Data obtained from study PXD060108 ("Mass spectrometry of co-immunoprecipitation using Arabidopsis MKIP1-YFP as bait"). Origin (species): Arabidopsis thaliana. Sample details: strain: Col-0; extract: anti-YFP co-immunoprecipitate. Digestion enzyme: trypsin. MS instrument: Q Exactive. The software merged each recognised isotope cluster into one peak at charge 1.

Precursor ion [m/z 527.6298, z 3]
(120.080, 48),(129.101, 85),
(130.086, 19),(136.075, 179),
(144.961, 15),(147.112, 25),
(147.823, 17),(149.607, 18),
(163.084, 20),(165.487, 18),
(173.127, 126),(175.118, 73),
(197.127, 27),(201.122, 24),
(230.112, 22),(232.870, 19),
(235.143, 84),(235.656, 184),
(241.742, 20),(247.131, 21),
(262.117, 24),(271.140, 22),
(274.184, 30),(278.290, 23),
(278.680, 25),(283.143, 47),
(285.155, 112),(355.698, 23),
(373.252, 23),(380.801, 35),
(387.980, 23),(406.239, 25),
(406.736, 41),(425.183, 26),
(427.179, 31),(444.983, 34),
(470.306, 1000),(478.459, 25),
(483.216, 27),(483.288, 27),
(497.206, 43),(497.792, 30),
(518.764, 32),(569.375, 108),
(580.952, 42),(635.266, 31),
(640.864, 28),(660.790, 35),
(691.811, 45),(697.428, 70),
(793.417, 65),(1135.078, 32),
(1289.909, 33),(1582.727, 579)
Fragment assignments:
175.118	y1 +R
274.184	y2 +V
373.252	y3 +V
470.306	y4 +P
235.656	y4^2
569.375	y5 +V
697.428	y6 +Q
285.155	b3 +LGN
483.288	b5 +VV
197.127	int VP
230.112	int TQ
271.140	int GNV
Proposed sequence: LGNVVEGNTQVPVVR, very high, 99%
PTMs: none
Share of listed intensity explained: 44%
Backbone bonds with an ion: 8 of 14
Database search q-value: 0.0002
Measured neutral mass: 1579.868 Da
Residues whose order the peaks leave open: L1-N3, E6-T9